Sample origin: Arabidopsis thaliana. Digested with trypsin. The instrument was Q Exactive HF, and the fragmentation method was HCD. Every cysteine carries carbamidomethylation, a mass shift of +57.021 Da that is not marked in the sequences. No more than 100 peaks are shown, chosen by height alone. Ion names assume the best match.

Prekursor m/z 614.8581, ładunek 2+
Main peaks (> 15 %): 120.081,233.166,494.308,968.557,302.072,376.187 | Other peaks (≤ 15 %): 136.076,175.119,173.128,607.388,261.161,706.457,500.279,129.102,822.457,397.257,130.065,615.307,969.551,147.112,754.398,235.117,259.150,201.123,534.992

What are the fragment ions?
Imm-F = 120.08, y1-H2O+ = 129.10, y1+ = 147.11, a2+ = 233.17, PH internal = 235.12, b2+ = 261.16, b3+ = 376.19, y3+ = 397.26, y4+ = 494.31, y5+ = 607.39, y6+ = 706.46, y8+ = 968.56

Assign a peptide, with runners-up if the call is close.
* FLDFVLPHIK [99%]

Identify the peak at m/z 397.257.
The peak at m/z 397.257 comes from y3+, that is, the last 3 residues (HIK), charge 1+.

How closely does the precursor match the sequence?
Computed m/z 614.8581, giving +0.1 ppm error.

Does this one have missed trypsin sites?
It has none.

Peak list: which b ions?
b2 and b3.